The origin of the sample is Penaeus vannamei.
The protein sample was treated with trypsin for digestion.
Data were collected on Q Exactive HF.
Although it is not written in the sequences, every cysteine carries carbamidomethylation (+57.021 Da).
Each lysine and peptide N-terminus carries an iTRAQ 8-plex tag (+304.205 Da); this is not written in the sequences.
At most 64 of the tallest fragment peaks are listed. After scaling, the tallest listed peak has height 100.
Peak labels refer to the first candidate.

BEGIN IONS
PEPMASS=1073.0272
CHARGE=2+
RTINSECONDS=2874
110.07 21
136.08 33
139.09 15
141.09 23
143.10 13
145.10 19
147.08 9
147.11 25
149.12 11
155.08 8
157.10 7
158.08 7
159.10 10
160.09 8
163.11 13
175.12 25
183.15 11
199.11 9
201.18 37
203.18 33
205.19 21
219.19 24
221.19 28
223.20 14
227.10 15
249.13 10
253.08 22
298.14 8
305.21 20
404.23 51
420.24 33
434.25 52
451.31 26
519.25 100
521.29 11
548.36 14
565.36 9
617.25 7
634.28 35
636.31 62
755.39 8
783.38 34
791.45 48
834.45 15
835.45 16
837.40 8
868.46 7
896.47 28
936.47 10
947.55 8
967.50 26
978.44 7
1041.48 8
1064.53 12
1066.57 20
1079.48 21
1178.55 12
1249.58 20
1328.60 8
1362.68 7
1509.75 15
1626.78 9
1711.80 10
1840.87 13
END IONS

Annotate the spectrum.
y(1) (175.12), y(3) (404.23), y(4) (519.25), y(5) (634.28), y(8) (978.44), y(9) (1079.48), y(10) (1178.55), y(11) (1249.58), y(12) (1362.68), y(13) (1509.75), y(15) (1711.80), b(1) (434.25), b(2) (521.29), b(3) (636.31), b(4) (783.38), b(5) (896.47), b(6) (967.50), b(7) (1066.57), b(12) (1626.78), y(5)-NH3 (617.25), a(4) (755.39)

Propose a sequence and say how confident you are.
ESDFIAVTCALN[+0.9840]DQTR
Estimated confidence: firm, 99%
Close rivals: -

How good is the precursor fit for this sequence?
Since the calculated m/z is 1073.0254, the error works out to +1.7 ppm.